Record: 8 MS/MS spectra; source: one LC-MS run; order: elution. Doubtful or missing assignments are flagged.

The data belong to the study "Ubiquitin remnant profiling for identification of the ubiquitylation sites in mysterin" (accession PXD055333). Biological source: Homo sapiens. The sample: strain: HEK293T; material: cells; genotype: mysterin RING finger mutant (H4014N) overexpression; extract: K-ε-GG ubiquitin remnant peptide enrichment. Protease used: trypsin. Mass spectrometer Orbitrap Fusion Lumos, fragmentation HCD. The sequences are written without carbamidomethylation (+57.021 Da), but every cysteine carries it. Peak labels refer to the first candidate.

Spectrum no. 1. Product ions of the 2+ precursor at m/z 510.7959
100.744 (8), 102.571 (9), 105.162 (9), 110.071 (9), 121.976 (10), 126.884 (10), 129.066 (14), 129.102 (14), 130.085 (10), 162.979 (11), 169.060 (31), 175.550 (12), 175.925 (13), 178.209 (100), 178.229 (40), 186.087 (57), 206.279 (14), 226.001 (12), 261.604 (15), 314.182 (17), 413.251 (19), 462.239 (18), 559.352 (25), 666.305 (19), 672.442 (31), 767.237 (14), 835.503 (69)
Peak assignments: {"559.352": "y4", "672.442": "y5", "835.503": "y6", "186.087": "b2", "462.239": "b4", "129.102": "y1-H2O", "130.085": "y1-NH3", "169.060": "b2-NH3", "413.251": "internal K(gg)AV"}
Best hit: GQYIK(gg)AVK (confidence 75%); alternatively other (confidence 25%)
Neutral mass: 1019.577 Da

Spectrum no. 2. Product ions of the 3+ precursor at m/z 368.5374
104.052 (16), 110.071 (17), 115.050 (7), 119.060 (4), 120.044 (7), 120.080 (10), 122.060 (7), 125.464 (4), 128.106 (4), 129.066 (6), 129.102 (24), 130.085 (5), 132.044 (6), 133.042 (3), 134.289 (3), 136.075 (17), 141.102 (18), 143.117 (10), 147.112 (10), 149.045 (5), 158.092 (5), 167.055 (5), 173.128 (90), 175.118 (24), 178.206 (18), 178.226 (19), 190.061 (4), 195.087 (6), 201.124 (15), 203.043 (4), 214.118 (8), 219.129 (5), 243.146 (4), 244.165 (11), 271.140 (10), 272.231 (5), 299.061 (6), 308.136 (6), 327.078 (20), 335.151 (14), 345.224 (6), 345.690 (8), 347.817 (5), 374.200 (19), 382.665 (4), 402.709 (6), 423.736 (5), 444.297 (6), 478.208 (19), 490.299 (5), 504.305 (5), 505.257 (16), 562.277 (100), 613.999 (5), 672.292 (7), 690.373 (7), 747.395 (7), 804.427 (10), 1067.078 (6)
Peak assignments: {"175.118": "y1", "335.151": "y2", "505.257": "y4", "562.277": "y5", "804.427": "y6", "402.709": "y6 2+", "201.124": "b2", "158.092": "y1-NH3", "173.128": "a2", "133.042": "C(cam) immonium"}
Best hit: SLVK(gg)GGLCR (confidence 90%)
Modified residues: a diglycine remnant of ubiquitin on K4; Chemical formula: C45H82N16O14S; Explained intensity: 40%; Protein: S-adenosylmethionine synthase isoform type-2 (MAT2A, P31153); Neutral mass: 1102.590 Da

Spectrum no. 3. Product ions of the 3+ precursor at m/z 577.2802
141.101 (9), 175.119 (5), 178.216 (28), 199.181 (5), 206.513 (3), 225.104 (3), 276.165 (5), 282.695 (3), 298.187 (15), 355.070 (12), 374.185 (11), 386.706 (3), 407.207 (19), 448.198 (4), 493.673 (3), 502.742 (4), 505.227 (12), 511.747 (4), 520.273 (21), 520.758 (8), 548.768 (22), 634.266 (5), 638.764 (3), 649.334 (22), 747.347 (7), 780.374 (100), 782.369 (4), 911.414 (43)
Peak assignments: none made
Best hit: no peptide assigned
Neutral mass: 1728.819 Da

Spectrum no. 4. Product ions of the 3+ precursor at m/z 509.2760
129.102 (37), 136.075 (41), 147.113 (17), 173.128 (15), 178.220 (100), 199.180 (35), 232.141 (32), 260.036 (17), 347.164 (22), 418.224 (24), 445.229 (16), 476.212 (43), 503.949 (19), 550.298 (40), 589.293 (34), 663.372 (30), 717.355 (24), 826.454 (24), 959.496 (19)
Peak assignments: none made
Best hit: not identified
Neutral mass: 1524.806 Da

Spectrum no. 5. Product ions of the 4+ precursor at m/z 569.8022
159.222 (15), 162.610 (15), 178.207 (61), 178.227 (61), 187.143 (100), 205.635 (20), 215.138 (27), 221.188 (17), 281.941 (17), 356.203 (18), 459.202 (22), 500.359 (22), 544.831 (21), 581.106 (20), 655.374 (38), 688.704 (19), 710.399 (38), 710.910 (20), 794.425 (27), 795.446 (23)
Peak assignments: none made
Best hit: no peptide assigned
Neutral mass: 2275.180 Da

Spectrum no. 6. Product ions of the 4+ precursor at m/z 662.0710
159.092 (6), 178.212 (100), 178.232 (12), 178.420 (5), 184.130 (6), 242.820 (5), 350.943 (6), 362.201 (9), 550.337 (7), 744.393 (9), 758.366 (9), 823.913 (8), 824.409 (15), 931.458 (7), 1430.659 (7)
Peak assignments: {"744.393": "y6", "758.366": "y11 2+", "823.913": "y12 2+", "824.409": "y12 2+ isotope"}
Best hit: HFEELETIMDREK(gg)EALEQQR (confidence 35%); alternatively other (confidence 65%)
Neutral mass: 2644.255 Da

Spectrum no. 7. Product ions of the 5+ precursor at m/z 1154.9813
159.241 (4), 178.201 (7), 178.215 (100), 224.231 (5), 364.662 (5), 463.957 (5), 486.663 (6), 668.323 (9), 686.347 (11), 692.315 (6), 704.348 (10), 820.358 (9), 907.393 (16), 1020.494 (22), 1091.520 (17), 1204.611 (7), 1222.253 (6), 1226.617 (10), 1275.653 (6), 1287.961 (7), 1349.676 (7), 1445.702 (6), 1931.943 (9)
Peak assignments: none made
Best hit: none found
Neutral mass: 5769.870 Da

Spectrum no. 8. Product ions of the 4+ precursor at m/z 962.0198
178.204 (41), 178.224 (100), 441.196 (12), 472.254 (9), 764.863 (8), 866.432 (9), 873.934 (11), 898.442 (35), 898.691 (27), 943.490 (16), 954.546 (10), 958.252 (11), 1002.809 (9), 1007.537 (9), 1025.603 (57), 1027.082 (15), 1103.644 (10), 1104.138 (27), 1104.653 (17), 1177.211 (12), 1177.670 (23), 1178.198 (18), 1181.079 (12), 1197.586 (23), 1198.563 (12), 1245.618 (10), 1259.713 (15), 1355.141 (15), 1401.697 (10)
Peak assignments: none made
Best hit: no peptide assigned
Neutral mass: 3844.050 Da